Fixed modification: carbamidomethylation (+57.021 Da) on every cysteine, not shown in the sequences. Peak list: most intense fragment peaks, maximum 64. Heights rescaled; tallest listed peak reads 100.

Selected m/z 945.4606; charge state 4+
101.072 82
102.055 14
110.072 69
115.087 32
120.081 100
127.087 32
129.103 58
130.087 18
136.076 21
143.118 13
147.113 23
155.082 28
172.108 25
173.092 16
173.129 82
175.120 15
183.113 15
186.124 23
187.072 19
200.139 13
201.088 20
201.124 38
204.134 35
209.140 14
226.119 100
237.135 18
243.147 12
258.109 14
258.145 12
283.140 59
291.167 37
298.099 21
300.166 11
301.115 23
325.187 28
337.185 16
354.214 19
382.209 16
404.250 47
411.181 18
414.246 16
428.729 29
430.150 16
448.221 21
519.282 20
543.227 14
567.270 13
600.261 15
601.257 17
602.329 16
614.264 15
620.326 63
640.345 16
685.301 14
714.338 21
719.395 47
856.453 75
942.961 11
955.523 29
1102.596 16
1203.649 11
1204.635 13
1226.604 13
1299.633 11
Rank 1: SLGPQVAEGENVFGVCHIFASFNDTFVHVTDLSGK
Estimated probability: 0.90
PTMs: only the fixed ones
Error: +0.9 ppm
Matched intensity: 80%
Protein match: Small ribosomal subunit protein uS11 (RPS14, P62263)
Location: 16-50
Protein's organism: Homo sapiens
Peak identities: [(226.119, "internal-PQ"), (120.081, "imm F"), (173.129, "a2"), (101.072, "imm Q"), (856.453, "y8"), (110.072, "imm H"), (620.326, "y6"), (283.140, "internal-GPQ"), (129.103, "y1-H2O"), (719.395, "y7"), (404.250, "y4"), (201.124, "b2"), (291.167, "y3"), (204.134, "y2"), (127.087, "internal-GP-CO"), (428.729, "y8 2+"), (955.523, "y9"), (325.187, "internal-PQV"), (155.082, "internal-GP"), (301.115, "internal-GEN"), (147.113, "y1"), (186.124, "y2-H2O"), (298.099, "internal-CH"), (201.088, "internal-AE"), (519.282, "y5"), (187.072, "internal-EG"), (237.135, "internal-VH"), (411.181, "internal-CHI"), (130.087, "y1-NH3"), (382.209, "internal-GPQV"), (173.092, "internal-AE-CO"), (337.185, "b4-H2O"), (602.329, "y11 2+"), (1102.596, "y10"), (183.113, "b2-H2O"), (209.140, "internal-VH-CO"), (102.055, "imm E"), (258.109, "internal-AEG"), (258.145, "b3"), (1299.633, "y23 2+"), (1203.649, "y11"), (942.961, "y17 2+")]

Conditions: Species: Homo sapiens. Conditions of this sample: material: peripheral blood mononuclear cells; treatment: inflammatory stimulation; extract: nuclear proteins; method: Q Exactive LC-MS/MS. Fragmentation was carried out by HCD.